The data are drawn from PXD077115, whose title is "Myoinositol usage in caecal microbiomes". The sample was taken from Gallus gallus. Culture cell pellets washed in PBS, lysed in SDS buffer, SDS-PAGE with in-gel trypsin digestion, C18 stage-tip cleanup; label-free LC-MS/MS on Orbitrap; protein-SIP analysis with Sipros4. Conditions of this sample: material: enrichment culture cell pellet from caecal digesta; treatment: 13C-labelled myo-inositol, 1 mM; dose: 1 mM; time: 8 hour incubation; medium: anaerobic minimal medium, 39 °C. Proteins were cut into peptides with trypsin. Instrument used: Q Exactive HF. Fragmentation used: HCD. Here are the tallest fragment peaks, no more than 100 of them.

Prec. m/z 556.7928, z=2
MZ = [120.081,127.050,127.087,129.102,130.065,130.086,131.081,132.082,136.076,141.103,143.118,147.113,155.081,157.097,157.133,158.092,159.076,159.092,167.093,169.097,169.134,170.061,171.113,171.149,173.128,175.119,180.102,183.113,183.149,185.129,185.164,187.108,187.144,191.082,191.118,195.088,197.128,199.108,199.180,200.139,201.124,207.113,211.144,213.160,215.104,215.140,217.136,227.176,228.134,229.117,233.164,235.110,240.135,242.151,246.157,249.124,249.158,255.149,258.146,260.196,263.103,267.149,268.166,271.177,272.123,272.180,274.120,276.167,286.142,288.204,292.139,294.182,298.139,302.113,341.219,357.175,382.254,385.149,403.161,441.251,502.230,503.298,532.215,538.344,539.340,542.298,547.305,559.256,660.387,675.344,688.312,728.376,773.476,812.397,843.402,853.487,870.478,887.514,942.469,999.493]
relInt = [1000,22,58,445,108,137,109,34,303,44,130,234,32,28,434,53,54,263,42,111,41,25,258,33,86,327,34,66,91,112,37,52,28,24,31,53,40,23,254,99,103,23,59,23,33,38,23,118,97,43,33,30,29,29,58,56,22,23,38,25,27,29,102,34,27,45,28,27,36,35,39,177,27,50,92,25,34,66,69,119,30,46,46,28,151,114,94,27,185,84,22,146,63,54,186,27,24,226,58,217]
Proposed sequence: LGVDWTFFK
How sure: 99%
Close rivals: n/a
Modified residues: none | Chemical formula: C56H77N11O13 | Calculated monoisotopic mass: 1111.5702 Da | Error: +0.7 ppm | Share of listed intensity explained: 40% | Cleavages seen: 8 of 8 | From protein: Amidase domain-containing protein (FAAHL, A0A8V1A316) | Organism: Gallus gallus | Neutral mass: 1111.571 Da | Order not fixed by the main ion series: none
Peaks accounted for:
120.081 Imm-F
129.102 y1-H2O
130.086 y1-NH3
143.118 a2
147.113 y1
159.092 Imm-W
171.113 b2
272.123 internal GVD
294.182 y2
385.149 internal DWT-H2O
403.161 internal DWT
441.251 y3
502.230 internal VDWT
542.298 y4
728.376 y5
843.402 y6
942.469 y7
999.493 y8